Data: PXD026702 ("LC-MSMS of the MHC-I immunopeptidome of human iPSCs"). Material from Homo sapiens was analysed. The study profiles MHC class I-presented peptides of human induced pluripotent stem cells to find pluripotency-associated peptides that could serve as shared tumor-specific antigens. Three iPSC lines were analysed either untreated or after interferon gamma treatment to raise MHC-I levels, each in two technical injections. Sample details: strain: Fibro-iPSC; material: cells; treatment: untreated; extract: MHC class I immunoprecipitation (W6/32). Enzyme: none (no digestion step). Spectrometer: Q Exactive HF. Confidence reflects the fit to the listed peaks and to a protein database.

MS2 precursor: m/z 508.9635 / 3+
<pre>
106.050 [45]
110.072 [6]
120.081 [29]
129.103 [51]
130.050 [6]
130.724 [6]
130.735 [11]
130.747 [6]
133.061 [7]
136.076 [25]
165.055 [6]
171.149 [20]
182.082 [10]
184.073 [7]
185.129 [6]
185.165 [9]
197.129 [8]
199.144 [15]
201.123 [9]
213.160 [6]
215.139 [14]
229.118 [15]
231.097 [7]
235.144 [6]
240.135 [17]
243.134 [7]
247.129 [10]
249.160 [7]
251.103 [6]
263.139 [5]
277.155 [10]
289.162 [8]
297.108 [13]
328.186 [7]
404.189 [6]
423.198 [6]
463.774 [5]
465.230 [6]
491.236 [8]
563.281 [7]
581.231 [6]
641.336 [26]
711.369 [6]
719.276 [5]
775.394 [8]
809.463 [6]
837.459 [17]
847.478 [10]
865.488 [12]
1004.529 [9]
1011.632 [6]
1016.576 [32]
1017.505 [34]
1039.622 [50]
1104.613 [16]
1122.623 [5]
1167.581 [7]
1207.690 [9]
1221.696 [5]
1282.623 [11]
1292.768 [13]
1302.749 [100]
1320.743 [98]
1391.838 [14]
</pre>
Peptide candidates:
- VVEKTAAARLPPSVS: 90%
Mods: none | Precursor mass error: +1.0 ppm | Bonds covered: 5 of 14 | Protein: Multivesicular body subunit 12A (MVB12A, Q96EY5) | Location: 259-273 | Organism: Homo sapiens
Marked peaks: b13-H2O 1302.749; b10 1039.622; y1 106.050; a2 171.149; b2 199.144; b3 328.186; a10 1011.632; b9 2+ 463.774